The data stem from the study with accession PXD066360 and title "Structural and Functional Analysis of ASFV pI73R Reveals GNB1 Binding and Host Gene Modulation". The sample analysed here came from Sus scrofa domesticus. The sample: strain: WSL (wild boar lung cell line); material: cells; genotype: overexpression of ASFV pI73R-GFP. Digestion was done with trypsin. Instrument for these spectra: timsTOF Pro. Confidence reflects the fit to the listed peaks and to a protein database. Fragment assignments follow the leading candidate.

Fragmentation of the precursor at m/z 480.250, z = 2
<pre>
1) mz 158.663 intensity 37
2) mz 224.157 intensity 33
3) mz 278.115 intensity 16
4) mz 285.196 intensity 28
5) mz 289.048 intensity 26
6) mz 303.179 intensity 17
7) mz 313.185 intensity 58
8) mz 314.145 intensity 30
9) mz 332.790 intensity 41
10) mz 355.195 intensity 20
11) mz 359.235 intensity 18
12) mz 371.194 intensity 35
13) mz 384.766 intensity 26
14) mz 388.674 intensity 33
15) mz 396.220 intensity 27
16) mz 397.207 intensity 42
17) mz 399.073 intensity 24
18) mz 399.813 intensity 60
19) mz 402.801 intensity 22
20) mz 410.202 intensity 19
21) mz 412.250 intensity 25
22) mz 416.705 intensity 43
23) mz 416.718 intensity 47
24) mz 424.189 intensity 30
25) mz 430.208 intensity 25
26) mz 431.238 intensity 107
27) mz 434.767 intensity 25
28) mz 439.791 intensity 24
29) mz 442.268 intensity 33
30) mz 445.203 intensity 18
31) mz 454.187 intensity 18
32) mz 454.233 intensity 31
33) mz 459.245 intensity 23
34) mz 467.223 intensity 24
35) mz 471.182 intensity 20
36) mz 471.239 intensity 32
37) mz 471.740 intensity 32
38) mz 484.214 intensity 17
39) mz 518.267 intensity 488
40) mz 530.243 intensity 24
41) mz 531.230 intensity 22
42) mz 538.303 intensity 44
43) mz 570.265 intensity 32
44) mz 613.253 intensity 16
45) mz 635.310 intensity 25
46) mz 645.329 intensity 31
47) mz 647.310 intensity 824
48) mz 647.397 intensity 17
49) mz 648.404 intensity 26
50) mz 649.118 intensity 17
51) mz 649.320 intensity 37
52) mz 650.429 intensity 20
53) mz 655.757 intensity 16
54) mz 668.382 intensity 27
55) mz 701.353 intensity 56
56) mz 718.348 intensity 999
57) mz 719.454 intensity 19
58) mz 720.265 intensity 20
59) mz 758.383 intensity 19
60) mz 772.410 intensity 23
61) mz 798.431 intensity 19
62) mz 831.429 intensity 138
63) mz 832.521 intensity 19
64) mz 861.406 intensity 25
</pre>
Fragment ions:
y3	303.179
b4	313.185
y5	431.238
precursor-H2O²⁺	471.239
precursor-NH3²⁺	471.740
y6	518.267
y7	647.310
y8	718.348
y9	831.429
ID: GALAESGAGAR (prob. 99%)
PTMs: none
Elemental formula: C38H66N14O15
Backbone bonds with an ion: 6 of 10
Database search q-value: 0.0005
Measured neutral mass: 958.485 Da
Residues whose order the peaks leave open: G1-A2, G7-A8, G9-R11